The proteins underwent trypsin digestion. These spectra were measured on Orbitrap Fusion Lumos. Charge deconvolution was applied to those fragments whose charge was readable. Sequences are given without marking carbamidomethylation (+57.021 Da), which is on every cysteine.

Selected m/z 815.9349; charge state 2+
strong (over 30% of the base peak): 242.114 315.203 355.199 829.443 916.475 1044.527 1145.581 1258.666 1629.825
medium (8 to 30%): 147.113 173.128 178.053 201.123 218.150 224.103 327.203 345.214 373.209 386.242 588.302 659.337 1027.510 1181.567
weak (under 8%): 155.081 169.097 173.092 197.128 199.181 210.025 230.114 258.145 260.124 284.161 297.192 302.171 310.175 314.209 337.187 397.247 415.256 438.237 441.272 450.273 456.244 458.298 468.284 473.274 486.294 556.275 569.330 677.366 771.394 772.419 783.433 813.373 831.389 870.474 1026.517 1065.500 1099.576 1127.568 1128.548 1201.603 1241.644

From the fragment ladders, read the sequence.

The precursor ion (m/z 815.9349, charge 2+) has a neutral mass of 1629.855 Da.

y-ion series, C-terminus onward, starting at 19.018 (water plus a proton):
y1 147.113: +128.095 = K
y2 218.150: +71.037 = A
y3 315.203: +97.053 = P
y4 386.242: +71.039 = A
y5 473.274: +87.032 = S
y6 588.302: +115.028 = tentatively D
y7 659.337: +71.035 = A
y8 772.419: +113.082 = L/I
y9 829.443: +57.024 = G
y10 916.475: +87.032 = S
y11 1044.527: +128.052 = Q
y12 1145.581: +101.054 = T
y13 1258.666: +113.085 = L/I
From the last y ion up to MH+: 372.20 = residues left unassigned

b ions, from the N-terminus, starting at a proton (1.007):
b2 173.092: +172.085 = a gap that could be A + T
b3 260.124: +87.032 = S
b4 373.209: +113.085 = L/I
b5 486.294: +113.085 = L/I

Reading, N- to C-terminus: <gap 172.085>SLLTQSGLA<gap 115.028>SAPAK (unresolved stretches are given as masses). Leu and Ile weigh the same, so both are written L.

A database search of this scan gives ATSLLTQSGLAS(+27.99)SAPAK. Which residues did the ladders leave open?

AT accounts for the 172.085 gap (calc. 172.085).
S(+27.99) accounts for the 115.028 gap (calc. 115.027).
Total: 1629.857 Da calculated, 1629.855 Da from the precursor.

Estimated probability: 85%
Annotated peaks: 147.113 = y1; 155.081 = b2-18; 169.097 = int(AP); 173.092 = b2; 201.123 = y2-17; 218.150 = y2; 230.114 = int(TQ); 242.114 = b3-18; 258.145 = int(SGL); 260.124 = b3; 284.161 = int(TSL-18); 297.192 = y3-18; 302.171 = int(TSL); 314.209 = int(SLL); 315.203 = y3; 345.214 = a4; 355.199 = b4-18; 373.209 = b4; 386.242 = y4; 415.256 = int(TSLL); 456.244 = y5-17; 458.298 = a5; 468.284 = b5-18; 473.274 = y5; 486.294 = b5; 569.330 = b6-18; 588.302 = y6; 659.337 = y7; 677.366 = y14-18^2+; 772.419 = y8; 829.443 = y9; 916.475 = y10; 1026.517 = y11-18; 1027.510 = y11-17; 1044.527 = y11; 1127.568 = y12-18; 1128.548 = y12-17; 1145.581 = y12; 1241.644 = y13-17; 1258.666 = y13